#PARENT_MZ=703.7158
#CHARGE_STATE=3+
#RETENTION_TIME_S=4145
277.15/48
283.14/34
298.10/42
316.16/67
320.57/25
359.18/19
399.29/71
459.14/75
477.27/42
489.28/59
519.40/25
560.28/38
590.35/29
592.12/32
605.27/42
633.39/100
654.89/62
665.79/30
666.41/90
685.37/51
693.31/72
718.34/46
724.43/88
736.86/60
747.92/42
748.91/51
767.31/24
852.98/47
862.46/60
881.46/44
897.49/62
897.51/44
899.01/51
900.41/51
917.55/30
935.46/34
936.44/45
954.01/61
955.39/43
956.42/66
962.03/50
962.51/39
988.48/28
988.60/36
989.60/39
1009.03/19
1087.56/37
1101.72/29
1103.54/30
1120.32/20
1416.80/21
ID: SVEADLYETLATLLLN[+0.9840]SKK, 0.85
PTMs: deamidation on N16; Molecular formula: C94H157N21O33; Share of listed intensity explained: 16%; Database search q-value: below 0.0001; Neutral mass: 2108.126 Da; Stretches of unproven order: S1-V2, A4-L6, Y7-L10, T12-L14, N16-K19
Interpreted peaks:
897.49,y(16)++
962.03,y(17)++
852.98,y(15)-H2O++
477.27,y(4)+
747.92,y(13)++
988.60,y(9)+
917.55,y(8)+
1103.54,b(10)-H2O+
590.35,y(5)+

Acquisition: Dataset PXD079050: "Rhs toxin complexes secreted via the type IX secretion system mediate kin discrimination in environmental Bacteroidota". The sample comes from Chryseobacterium nematophagum. Conditions of this sample: material: culture supernatant (secreted proteins); genotype: wild type; time: overnight culture; extract: TCA precipitation. Proteolytic enzyme: trypsin. The experiment used timsTOF HT as its mass spectrometer.